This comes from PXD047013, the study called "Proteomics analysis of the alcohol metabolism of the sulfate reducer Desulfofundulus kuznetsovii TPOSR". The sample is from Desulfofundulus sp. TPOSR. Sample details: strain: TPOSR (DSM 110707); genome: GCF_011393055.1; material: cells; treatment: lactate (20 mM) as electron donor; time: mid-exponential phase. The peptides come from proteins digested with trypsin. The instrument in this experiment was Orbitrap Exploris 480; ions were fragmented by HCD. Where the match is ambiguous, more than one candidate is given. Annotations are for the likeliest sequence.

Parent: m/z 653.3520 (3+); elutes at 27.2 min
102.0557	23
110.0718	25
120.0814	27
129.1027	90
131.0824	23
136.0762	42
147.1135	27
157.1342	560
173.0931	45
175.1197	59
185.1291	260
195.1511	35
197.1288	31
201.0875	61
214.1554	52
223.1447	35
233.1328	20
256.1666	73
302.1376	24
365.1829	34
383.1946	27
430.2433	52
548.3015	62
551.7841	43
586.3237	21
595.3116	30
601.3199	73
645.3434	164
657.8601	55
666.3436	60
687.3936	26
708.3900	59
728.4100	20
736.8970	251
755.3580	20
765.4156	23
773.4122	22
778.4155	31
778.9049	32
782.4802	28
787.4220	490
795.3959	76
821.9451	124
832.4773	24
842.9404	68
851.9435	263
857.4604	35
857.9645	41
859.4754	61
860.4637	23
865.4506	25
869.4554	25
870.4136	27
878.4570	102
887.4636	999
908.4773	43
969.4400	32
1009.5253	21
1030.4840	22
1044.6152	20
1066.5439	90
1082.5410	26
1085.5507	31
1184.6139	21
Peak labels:
887.4636,y16^2+
157.1342,a2
787.4220,y14^2+
851.9435,y15^2+
185.1291,b2
736.8970,y13^2+
878.4570,y16-18^2+
256.1666,b3
601.3199,y10^2+
842.9404,y15-18^2+
859.4754,y7
201.0875,int(AE)
175.1197,y1
708.3900,y12^2+
657.8601,y11^2+
430.2433,y7^2+
173.0931,int(AT)
551.7841,y9^2+
778.9049,y14-17^2+
778.4155,y14-18^2+
1082.5410,b11-17
687.3936,y5
302.1376,int(AET)
102.0557,E immonium
1184.6139,y10-17
Possible identities:
* AIAETGTLVQDATEINRR, probability 0.99
PTMs: none
Calculated monoisotopic mass: 1957.0229 Da
Bonds covered: 11 of 17
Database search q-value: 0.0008
From protein: L-lactate dehydrogenase complex protein LldG (SAMN02745219_00335, A0A1M6B7G7)
Protein positions: 104-121